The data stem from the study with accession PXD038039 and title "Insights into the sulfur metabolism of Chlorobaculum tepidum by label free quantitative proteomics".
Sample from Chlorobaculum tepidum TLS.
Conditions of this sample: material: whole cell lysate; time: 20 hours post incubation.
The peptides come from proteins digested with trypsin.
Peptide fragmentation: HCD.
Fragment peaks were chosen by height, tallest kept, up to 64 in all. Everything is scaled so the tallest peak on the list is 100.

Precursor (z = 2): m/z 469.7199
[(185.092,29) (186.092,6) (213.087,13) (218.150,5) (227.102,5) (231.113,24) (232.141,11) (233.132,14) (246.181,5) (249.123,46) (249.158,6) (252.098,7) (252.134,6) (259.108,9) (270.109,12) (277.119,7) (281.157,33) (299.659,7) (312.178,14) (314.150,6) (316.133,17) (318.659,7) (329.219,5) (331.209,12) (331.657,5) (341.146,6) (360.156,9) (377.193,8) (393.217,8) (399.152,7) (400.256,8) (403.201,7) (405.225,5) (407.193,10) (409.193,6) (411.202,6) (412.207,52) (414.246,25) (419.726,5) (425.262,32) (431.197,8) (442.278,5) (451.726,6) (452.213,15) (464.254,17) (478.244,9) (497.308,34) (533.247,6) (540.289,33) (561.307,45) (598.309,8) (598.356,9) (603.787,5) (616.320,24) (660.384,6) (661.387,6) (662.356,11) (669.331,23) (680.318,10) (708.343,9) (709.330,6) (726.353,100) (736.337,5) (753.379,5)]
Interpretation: DPGEDLHR
Probability correct: 99%
Not ruled out: none close
Formula: C38H59N13O15; Error: -0.1 ppm; Bond coverage: 6 of 7; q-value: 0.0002; Protein match: CBS domain protein (CT2044, Q8KAV7); Species: Chlorobaculum tepidum; Observed mass: 937.425 Da; Cleavage: one end was not made by the enzyme; Residues the ladder does not order: H7-R8
Identified fragments: 185.092 (a(2)+), 213.087 (b(2)+), 252.098 (b(3)-H2O+), 270.109 (b(3)+), 312.178 (y(2)+), 399.152 (b(4)+), 403.201 (y(7)-H2O++), 412.207 (y(7)++), 425.262 (y(3)+), 540.289 (y(4)+), 669.331 (y(5)+), 708.343 (y(6)-H2O+), 709.330 (y(6)-NH3+), 726.353 (y(6)+)